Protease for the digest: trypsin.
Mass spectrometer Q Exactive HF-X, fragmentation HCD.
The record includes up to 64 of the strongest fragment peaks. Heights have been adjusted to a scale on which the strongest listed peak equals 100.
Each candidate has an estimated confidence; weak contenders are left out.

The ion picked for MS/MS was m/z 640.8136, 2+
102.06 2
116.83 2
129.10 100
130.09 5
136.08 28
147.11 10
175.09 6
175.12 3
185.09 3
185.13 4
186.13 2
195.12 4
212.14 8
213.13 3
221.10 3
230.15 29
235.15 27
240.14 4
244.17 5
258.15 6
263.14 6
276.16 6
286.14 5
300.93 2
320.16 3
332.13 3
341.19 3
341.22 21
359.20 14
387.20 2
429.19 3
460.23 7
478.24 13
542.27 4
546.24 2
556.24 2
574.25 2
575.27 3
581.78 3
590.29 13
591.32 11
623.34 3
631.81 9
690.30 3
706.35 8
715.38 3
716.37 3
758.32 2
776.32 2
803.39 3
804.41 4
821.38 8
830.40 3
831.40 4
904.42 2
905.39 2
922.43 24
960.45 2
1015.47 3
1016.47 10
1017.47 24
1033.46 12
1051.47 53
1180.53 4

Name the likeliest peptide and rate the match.
TKETDDIW(ox)EK
Estimated probability: 0.90

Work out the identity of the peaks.
147.11 = y1 +K; 276.16 = y2 +E; 478.24 = y3 +W(ox); 591.32 = y4 +I; 706.35 = y5 +D; 821.38 = y6 +D; 922.43 = y7 +T; 1051.47 = y8 +E; 590.29 = y9++ +K; 230.15 = b2 +TK; 359.20 = b3 +E; 575.27 = b5 +TD; 803.39 = b7 +DI; 129.10 = y1-H2O; 130.09 = y1-NH3; 258.15 = y2-H2O; 460.23 = y3-H2O; 904.42 = y7-H2O; 1033.46 = y8-H2O; 581.78 = y9-NH3++; 212.14 = b2-H2O; 213.13 = b2-NH3; 341.19 = b3-H2O; 631.81 = precursor-H2O++; 332.13 = int W(ox)E; 102.06 = imm(E)

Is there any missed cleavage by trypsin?
1 skipped, after K2.

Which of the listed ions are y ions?
y1, y2, y3, y4, y5, y6, y7, y8 and y9.

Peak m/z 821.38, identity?
m/z 821.38 is identified as y6, representing the last 6 residues (DDIWEK), charge 1+.

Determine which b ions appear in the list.
b2, b3, b5 and b7.